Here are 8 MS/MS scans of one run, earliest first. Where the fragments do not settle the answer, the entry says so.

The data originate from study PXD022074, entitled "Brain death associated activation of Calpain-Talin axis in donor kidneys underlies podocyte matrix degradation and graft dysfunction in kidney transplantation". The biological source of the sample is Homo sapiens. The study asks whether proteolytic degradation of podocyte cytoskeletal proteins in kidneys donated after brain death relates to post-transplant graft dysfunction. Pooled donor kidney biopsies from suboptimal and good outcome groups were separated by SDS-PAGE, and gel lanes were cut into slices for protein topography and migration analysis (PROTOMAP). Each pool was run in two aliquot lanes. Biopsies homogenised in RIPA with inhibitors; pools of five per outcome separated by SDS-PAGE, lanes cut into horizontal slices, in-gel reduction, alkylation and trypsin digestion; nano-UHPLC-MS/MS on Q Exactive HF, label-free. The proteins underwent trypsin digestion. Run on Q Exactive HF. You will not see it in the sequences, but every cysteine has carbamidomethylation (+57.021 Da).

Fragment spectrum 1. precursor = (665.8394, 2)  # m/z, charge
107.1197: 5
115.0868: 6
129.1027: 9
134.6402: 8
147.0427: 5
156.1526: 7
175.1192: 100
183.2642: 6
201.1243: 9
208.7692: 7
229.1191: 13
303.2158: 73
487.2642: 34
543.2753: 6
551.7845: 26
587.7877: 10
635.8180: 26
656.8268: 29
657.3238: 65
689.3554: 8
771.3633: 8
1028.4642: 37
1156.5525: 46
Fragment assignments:
175.1192,y1
201.1243,a2
229.1191,b2
303.2158,y2
487.2642,y7^2+
543.2753,y8-NH3^2+
551.7845,y8^2+
656.8268,parent-H2O^2+
657.3238,parent-NH3^2+
689.3554,y5
771.3633,b6
1028.4642,b8
1156.5525,b9
Putative IDs:
1. VEEQREQEKR, probability 99%
Modifications: none
Cleavages seen: 6 of 9
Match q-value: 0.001
Order taken from the database: V1-E2, Q4-R5, Q7-E8

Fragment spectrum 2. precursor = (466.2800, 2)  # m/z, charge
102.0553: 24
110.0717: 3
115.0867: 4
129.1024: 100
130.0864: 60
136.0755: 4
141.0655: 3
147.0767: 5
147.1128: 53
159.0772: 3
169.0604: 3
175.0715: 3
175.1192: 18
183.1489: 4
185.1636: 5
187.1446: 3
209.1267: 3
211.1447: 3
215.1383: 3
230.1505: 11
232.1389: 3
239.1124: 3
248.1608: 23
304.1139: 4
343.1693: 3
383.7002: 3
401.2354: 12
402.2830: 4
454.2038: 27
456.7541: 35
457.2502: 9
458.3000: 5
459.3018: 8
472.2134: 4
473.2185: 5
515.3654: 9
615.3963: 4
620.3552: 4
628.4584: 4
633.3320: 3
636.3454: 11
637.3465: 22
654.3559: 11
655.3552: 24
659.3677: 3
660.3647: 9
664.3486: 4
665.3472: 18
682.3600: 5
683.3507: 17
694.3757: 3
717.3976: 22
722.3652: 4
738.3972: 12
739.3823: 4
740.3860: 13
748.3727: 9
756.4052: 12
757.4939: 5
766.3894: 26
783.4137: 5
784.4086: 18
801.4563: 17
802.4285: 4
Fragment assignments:
102.0553,E immonium
129.1024,y1-H2O
130.0864,y1-NH3
147.0767,a2
147.1128,y1
175.0715,b2
304.1139,b3
402.2830,y3
515.3654,y4
757.4939,y6
Putative IDs:
1. SSELLVRK, probability 55%
2. anything else, probability 45%

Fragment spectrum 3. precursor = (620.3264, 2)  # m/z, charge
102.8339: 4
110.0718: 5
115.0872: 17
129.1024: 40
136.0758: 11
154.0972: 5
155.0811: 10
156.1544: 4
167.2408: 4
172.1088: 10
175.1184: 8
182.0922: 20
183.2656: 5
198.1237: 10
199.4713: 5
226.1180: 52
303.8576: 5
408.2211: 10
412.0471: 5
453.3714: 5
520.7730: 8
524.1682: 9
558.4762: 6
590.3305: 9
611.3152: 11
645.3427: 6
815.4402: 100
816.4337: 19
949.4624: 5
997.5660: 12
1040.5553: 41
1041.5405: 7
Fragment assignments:
172.1088,a2
175.1184,y1
182.0922,b2-H2O
198.1237,int. PQ-CO
226.1180,int. PQ
408.2211,y7^2+
520.7730,y9^2+
590.3305,y5
611.3152,parent-H2O^2+
815.4402,y7
1040.5553,y9
Putative IDs:
1. QAPQPQSSLQR, probability 70%
2. anything else, probability 30%

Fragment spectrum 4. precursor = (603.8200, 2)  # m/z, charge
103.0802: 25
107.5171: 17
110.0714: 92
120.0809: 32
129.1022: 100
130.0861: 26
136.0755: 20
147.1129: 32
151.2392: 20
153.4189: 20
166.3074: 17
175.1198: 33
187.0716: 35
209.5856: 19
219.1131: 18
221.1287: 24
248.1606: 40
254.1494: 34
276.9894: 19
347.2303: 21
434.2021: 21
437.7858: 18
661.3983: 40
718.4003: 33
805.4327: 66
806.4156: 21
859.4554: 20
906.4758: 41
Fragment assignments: -
Putative IDs: none found

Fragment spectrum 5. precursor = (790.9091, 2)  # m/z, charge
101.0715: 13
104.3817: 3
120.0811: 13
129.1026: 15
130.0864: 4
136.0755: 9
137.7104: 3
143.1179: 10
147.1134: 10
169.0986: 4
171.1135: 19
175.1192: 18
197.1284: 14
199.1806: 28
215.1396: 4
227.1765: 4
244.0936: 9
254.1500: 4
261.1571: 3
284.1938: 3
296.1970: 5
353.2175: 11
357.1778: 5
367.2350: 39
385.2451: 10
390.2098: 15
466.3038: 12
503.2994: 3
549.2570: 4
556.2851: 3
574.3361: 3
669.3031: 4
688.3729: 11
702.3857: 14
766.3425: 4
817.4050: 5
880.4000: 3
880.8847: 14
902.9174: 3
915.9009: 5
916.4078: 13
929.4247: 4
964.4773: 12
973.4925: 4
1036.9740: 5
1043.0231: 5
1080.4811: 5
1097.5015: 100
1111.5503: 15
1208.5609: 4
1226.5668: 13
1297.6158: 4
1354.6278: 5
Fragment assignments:
101.0715,Q immonium
129.1026,y1-H2O
130.0864,y1-NH3
147.1134,y1
199.1806,a2
227.1765,b2
284.1938,b3
669.3031,y11-NH3^2+
1111.5503,y9
1297.6158,y10
1354.6278,y11
Putative IDs:
1. LLGWWPGMQEHVK, probability 45%
2. anything else, probability 55%

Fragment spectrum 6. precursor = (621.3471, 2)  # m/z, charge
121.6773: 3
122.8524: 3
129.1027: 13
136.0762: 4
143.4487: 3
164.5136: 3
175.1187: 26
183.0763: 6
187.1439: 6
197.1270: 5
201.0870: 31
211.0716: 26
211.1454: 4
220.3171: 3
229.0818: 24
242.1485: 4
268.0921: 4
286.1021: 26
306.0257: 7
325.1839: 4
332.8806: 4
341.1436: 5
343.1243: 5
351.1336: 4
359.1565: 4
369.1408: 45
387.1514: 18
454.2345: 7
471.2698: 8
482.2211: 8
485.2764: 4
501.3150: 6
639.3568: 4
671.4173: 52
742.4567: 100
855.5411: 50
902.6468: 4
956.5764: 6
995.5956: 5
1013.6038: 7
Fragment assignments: -
Putative IDs: unknown

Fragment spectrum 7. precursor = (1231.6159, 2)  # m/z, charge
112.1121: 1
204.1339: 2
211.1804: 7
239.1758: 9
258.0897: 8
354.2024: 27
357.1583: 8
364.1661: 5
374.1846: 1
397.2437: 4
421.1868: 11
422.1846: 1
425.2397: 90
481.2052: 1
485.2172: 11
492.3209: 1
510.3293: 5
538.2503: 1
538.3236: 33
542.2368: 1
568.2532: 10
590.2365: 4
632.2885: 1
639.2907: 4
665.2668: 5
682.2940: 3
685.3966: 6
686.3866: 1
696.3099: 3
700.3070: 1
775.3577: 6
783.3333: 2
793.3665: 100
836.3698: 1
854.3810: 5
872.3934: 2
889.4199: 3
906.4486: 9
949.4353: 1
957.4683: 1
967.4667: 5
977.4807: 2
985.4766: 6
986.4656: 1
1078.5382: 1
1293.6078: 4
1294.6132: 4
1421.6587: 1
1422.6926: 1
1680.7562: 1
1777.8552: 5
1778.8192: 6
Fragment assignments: -
Putative IDs: no confident match

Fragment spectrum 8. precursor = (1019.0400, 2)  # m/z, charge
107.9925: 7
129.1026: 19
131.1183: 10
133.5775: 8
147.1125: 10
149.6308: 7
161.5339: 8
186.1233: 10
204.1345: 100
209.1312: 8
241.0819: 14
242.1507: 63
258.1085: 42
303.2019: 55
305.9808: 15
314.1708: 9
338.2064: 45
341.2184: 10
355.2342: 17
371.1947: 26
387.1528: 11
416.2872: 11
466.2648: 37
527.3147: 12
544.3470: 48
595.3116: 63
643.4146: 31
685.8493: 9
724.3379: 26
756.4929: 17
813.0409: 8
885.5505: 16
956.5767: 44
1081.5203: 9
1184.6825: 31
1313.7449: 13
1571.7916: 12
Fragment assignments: -
Putative IDs: unknown